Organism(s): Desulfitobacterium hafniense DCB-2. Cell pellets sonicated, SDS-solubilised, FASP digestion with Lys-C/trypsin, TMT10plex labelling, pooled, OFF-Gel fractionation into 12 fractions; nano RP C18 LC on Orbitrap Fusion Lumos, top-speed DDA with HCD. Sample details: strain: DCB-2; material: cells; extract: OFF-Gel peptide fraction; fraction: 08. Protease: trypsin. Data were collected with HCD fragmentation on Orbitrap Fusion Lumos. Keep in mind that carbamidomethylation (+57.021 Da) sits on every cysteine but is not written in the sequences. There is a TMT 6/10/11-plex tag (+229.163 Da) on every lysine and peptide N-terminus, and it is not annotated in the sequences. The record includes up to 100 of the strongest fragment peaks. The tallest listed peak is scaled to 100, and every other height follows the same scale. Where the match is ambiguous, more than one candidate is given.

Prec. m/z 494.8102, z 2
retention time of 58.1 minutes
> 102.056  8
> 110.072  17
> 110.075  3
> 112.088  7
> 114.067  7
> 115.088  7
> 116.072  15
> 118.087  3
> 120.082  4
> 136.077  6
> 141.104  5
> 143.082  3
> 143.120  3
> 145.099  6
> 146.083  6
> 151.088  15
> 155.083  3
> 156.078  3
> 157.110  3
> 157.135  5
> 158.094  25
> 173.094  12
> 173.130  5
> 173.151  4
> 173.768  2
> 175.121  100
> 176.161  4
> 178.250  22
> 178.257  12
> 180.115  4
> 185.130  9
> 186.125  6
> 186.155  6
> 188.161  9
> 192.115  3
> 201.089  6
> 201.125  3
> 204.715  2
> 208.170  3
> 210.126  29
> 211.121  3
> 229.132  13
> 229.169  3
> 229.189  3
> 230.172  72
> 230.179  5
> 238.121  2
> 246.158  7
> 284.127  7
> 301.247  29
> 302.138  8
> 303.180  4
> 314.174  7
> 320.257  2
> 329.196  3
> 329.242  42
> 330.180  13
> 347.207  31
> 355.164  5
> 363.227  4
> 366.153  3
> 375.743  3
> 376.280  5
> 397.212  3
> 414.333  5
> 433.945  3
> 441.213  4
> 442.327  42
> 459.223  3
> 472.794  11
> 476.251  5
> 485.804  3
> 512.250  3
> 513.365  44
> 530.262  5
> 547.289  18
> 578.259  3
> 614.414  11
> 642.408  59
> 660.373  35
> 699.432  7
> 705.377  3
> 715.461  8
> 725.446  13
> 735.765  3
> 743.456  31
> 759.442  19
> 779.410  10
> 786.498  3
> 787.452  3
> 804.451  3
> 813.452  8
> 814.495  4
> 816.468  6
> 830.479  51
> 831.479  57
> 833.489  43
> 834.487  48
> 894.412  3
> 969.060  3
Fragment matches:
- 175.121: y1 +R
- 246.158: y2 +A
- 347.207: y3 +T
- 476.251: y4 +E
- 547.289: y5 +A
- 660.373: y6 +I
- 329.242: b1 +V
- 442.327: b2 +I
- 513.365: b3 +A
- 642.408: b4 +E
- 743.456: b5 +T
- 814.495: b6 +A
- 157.110: y1-H2O
- 158.094: y1-NH3
- 229.132: y2-NH3
- 329.196: y3-H2O
- 330.180: y3-NH3
- 459.223: y4-NH3
- 530.262: y5-NH3
- 725.446: b5-H2O
- 301.247: a1
- 414.333: a2
- 614.414: a4
- 715.461: a5
- 786.498: a6
- 485.804: p-H2O++
- 145.099: internal TA-CO
- 155.083: internal TA-H2O
- 157.135: internal IA-CO
- 173.094: internal TA
- 185.130: internal IA
- 201.089: internal AE
- 284.127: internal AET-H2O
- 302.138: internal AET
- 314.174: internal IAE
- 102.056: imm E
- 112.088: imm R-NH3
- 230.172: whole tag
Proposed peptides:
#1 VIAETAR, probability 98%
Modifications: only the fixed ones; Chemical formula: C40[13C]4H78N11[15N]O13; Calculated monoisotopic mass: 987.5916 Da; Matched intensity: 56%; Backbone bonds with an ion: 6 of 6; Protein: UspA domain protein (Dhaf_1164, B8G108); Observed mass: 987.606 Da; Order taken from the database: none